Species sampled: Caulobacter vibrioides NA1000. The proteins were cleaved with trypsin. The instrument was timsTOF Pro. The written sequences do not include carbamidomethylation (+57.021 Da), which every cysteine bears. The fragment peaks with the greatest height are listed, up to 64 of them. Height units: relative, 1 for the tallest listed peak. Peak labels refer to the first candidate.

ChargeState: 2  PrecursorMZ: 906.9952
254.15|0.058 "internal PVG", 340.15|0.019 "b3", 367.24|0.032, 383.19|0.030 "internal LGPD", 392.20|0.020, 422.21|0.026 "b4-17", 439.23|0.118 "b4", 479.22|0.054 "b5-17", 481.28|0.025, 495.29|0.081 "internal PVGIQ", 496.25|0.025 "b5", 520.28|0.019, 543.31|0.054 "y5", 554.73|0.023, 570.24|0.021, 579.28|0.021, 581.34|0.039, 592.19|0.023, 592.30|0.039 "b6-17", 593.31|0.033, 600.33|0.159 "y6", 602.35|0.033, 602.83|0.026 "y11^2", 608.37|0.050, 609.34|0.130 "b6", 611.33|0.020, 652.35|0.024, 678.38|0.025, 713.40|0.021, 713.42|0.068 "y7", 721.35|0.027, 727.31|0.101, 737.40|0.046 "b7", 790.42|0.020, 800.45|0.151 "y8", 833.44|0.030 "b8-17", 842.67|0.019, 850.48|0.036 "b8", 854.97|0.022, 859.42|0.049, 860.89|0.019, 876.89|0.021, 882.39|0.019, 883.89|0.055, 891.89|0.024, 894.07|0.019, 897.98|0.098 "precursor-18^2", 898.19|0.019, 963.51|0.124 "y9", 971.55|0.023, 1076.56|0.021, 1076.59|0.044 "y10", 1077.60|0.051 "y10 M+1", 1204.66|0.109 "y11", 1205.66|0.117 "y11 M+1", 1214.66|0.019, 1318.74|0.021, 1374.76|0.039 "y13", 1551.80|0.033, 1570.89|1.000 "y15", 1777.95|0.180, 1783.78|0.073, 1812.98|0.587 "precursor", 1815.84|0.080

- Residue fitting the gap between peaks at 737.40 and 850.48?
  The gap equals 113.08 and corresponds to leucine or isoleucine (L/I), which has a residue mass of 113.08.

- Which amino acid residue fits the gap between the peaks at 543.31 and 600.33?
  It works out to 57.02, which fits glycine (G) (residue mass 57.02).

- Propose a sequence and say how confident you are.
  NQPVGIQLYSLGPDLAK
Match confidence: 0.99

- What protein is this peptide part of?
  Xylose isomerase family protein (CCNA_01701, A0A0H3C817), residues 53 to 69.

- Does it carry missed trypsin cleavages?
  Zero missed sites.

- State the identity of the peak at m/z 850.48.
  mz=850.48; ion=b8; description=the first 8 residues (NQPVGIQL), charge 1+